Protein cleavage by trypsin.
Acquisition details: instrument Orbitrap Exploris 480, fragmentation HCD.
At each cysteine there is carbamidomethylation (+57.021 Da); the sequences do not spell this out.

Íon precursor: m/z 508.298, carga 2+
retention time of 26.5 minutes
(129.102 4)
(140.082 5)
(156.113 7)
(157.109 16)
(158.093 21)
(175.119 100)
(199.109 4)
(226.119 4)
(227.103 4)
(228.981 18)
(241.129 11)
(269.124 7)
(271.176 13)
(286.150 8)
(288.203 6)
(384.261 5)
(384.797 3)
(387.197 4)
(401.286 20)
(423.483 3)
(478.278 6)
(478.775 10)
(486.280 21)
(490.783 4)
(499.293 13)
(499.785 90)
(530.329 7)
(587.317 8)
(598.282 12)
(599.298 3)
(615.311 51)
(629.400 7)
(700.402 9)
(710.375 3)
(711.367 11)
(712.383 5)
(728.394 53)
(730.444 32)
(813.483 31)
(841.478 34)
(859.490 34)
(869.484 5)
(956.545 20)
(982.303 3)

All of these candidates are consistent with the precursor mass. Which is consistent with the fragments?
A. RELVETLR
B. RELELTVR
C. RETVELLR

C fits best.

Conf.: almost certain, 99%
Marked peaks:
mz,ion
175.12,y_1
288.20,y_2
401.29,y_3
530.33,y_4
629.40,y_5
730.44,y_6
859.49,y_7
286.15,b_2
387.20,b_3
615.31,b_5
728.39,b_6
841.48,b_7
157.11,y_1-H2O
158.09,y_1-NH3
271.18,y_2-NH3
384.26,y_3-NH3
269.12,b_2-NH3
598.28,b_5-NH3
710.38,b_6-H2O
711.37,b_6-NH3
587.32,a_5
700.40,a_6
813.48,a_7
499.29,p-H2O++
499.79,p-NH3++